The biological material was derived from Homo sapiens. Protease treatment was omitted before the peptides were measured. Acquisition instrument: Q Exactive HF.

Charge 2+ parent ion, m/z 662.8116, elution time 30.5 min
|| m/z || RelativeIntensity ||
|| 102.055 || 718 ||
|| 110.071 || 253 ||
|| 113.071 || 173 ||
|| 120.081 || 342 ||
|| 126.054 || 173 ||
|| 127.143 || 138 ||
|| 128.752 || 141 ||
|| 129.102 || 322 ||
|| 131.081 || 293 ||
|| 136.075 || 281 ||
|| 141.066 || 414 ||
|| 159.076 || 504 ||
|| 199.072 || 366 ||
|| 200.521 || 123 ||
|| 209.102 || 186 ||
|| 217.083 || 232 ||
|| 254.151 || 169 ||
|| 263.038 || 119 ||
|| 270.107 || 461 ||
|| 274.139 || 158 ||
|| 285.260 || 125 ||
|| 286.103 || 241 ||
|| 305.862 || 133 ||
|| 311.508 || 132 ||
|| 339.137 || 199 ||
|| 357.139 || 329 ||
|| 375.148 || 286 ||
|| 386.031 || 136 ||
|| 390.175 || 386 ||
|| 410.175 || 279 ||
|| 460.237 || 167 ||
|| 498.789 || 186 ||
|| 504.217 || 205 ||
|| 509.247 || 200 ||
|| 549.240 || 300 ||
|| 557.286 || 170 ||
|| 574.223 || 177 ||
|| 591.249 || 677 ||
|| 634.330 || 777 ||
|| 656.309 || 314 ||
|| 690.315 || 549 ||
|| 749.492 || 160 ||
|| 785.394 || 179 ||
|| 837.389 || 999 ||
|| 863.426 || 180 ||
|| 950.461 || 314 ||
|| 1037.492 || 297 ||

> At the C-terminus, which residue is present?
Tyrosine, symbol Y.

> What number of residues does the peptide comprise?
It has 12 residues.

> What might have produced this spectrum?
1. ASESLFVSNHAY (high)

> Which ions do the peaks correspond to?
837.389: y7, 102.055: imm(E), 591.249: y5, 690.315: y6, 159.076: b2, 270.107: b3-H2O, 141.066: b2-H2O, 390.175: y3, 199.072: internal SE-H2O, 120.081: imm(F), 357.139: b4-H2O, 950.461: y8, 1037.492: y9, 131.081: a2, 375.148: b4, 136.075: imm(Y), 410.175: internal SNHA, 110.071: imm(H), 217.083: internal SE, 504.217: y4, 339.137: internal SNH, 209.102: internal HA, 574.223: y5-NH3

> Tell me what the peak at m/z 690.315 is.
m/z 690.315 is assigned as y6, that is, the last 6 residues (VSNHAY), charge 1+.

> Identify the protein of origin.
Fructose-bisphosphate aldolase A (ALDOA, P04075), residues 353 to 364.

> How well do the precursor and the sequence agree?
By calculation the m/z is 662.8120, which means an error of -0.7 ppm.

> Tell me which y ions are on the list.
y3, y4, y5, y6, y7, y8 and y9.